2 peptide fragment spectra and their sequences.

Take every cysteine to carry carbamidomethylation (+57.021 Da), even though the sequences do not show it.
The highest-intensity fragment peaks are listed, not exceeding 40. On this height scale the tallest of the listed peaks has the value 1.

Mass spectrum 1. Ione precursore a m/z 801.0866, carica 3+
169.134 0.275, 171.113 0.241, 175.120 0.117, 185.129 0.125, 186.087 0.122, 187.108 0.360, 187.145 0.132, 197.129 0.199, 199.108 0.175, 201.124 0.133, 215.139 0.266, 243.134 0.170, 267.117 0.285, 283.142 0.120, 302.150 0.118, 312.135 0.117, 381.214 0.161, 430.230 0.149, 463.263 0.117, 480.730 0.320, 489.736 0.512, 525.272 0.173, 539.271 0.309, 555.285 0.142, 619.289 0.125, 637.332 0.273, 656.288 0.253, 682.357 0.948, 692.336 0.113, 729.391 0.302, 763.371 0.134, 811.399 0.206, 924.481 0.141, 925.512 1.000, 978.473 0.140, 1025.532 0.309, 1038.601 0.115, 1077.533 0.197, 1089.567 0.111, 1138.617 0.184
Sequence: SVPTGGELHASQVLTIEPGFYAK [probable, 85%]
Modified residues: none; Cleavages seen: 7 of 22; Order not fixed by the main ion series: S1-V2, P3-V13, P18-F20, Y21-K23
Marked peaks: 187.108 [b(2)], 201.124 [y(2)-NH3], 302.150 [PGF internal], 381.214 [y(3)], 682.357 [y(6)], 811.399 [y(7)], 924.481 [y(8)], 1025.532 [y(9)], 1138.617 [y(10)]

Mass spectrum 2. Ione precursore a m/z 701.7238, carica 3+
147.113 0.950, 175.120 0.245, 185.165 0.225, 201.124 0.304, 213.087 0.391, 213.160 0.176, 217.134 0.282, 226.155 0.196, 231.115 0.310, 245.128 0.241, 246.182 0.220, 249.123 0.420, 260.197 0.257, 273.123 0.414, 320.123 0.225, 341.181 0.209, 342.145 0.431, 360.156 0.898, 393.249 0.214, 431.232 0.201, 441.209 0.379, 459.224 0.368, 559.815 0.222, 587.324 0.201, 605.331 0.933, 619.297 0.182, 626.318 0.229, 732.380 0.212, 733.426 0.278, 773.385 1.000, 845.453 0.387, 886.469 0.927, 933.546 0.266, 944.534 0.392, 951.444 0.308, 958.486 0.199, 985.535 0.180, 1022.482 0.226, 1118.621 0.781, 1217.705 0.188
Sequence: KPDIDGFLVGGASLKPDFVK [confident, 99%]
Modified residues: none; Cleavages seen: 12 of 19; Order not fixed by the main ion series: K1-P2, I4-G6, G10-A12, S13-L14, P16-D17
Marked peaks: 147.113 [y(1)], 185.165 [LV-CO internal], 201.124 [SL internal], 213.087 [PD internal], 213.160 [LV internal], 226.155 [b(2)], 246.182 [y(2)], 320.123 [DGF internal], 341.181 [b(3)], 360.156 [PDF internal], 393.249 [y(3)], 459.224 [PDFV internal], 559.815 [y(11)^2], 587.324 [y(5)-H2O], 605.331 [y(5)], 626.318 [b(6)], 733.426 [y(6)], 773.385 [b(7)], 886.469 [b(8)], 933.546 [y(8)], 985.535 [b(9)], 1118.621 [y(11)]

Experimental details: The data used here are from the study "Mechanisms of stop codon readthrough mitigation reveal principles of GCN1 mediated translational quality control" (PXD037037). Species listed for the study: Caenorhabditis elegans and Homo sapiens. Digestion of the proteins employed trypsin. Instrument = Q Exactive HF; fragmentation = HCD.